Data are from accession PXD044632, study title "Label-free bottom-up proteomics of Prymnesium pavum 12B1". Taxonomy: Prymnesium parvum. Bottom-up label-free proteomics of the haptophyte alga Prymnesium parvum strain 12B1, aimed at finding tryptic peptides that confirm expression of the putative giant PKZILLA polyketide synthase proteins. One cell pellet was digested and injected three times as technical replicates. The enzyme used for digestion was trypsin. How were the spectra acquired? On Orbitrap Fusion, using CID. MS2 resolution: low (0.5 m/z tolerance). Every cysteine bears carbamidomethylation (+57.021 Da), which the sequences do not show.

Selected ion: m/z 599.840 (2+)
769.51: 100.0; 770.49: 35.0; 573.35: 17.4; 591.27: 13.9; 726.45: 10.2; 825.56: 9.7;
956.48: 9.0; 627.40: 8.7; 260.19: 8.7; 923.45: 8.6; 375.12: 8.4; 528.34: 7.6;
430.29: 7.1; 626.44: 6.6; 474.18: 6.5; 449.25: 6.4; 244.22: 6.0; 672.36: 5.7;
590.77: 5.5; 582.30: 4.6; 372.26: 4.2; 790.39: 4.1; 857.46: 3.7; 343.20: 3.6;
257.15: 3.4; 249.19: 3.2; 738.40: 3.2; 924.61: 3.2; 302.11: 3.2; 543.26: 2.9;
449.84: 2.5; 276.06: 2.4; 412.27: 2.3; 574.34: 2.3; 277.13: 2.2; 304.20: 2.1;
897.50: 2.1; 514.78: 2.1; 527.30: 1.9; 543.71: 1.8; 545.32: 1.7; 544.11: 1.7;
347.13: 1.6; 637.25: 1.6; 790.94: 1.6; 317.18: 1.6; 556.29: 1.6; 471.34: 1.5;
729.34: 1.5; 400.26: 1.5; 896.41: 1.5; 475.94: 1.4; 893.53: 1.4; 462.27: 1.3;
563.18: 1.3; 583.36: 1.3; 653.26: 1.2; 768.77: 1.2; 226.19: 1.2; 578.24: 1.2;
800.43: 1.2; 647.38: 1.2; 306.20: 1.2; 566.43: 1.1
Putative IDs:
#1 LGMKPVPGIMR (99%)
Chemical formula: C53H95N15O12S2 | Explained intensity: 49% | Bonds covered: 5 of 10 | Protein's organism: Prymnesium parvum | Residues whose order the peaks leave open: L1-G2, P7-R11
Fragment annotation: 302.11 -> b3 | 412.27 -> b4-H2O | 430.29 -> b4 | 514.78 -> y9(2+) | 573.35 -> y5 | 574.34 -> y5 13C | 626.44 -> b6 | 672.36 -> y6 | 769.51 -> y7 | 770.49 -> y7 13C | 897.50 -> y8